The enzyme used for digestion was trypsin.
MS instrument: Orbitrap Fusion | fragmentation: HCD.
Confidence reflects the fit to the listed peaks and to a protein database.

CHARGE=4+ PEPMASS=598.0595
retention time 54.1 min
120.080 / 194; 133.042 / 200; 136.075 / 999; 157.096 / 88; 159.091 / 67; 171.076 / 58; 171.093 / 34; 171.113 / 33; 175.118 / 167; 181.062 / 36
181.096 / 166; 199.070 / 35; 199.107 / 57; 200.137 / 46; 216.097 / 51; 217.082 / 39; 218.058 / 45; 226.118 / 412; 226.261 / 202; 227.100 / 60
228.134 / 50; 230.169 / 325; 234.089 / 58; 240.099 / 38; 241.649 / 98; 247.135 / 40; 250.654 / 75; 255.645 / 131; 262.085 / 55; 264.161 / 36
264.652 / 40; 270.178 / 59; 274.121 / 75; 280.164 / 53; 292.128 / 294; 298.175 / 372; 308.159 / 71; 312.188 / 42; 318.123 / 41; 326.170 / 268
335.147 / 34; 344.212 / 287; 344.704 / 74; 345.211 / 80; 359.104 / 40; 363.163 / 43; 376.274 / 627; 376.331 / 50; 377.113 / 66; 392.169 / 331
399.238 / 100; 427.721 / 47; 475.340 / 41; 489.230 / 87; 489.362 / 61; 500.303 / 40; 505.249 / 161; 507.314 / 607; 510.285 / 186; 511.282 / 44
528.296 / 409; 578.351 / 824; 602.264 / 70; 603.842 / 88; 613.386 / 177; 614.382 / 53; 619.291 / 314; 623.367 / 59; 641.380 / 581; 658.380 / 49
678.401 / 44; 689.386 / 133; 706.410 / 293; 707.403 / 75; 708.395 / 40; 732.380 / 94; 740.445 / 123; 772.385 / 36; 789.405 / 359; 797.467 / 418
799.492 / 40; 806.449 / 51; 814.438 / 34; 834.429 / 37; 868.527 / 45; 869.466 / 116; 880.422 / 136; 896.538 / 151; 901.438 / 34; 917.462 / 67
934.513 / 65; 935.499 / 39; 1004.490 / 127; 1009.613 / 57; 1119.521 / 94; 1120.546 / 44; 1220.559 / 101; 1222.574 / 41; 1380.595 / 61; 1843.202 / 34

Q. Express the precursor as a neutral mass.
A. 2388.209 Da, found by subtracting 1.00728 from the m/z and multiplying the difference by 4.

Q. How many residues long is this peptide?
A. 20 residues long.

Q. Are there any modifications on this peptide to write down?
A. Yes, the peptide has a TMT 6/10/11-plex tag on the N-terminus, carbamidomethylation on C9 and carbamidomethylation on C19.

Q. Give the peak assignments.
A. 175.118 = y1 +R; 335.147 = y2 +C[+57.0215]; 392.169 = y3 +G; 505.249 = y4 +L; 619.291 = y5 +N; 732.380 = y6 +L; 789.405 = y7 +G; 917.462 = y8 +Q; 1004.490 = y9 +S; 1119.521 = y10 +D; 1220.559 = y11 +T; 1380.595 = y12 +C[+57.0215]; 344.212 = b1 +[+229.1629]-N; 528.296 = b3 +PS; 641.380 = b4 +I; 740.445 = b5 +V; 797.467 = b6 +G; 896.538 = b7 +V; 1009.613 = b8 +L; 318.123 = y2-NH3; 602.264 = y5-NH3; 510.285 = b3-H2O; 623.367 = b4-H2O; 500.303 = a3; 613.386 = a4; 270.178 = int IVG; 280.164 = int PSI-H2O; 298.175 = int PSI; 377.113 = int C[+57.0215]TD; 133.042 = C(cam) immonium; 230.169 = tag ion

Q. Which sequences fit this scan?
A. [+229.1629]-NPSIVGVLC[+57.0215]TDSQGLNLGC[+57.0215]R [firm]

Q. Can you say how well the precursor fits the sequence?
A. Error -0.2 ppm vs. calculated m/z 598.0596.

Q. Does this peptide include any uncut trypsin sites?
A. No site was missed.

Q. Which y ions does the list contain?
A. y1, y2, y3, y4, y5, y6, y7, y8, y9, y10, y11 and y12.

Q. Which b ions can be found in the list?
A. b1, b3, b4, b5, b6, b7 and b8.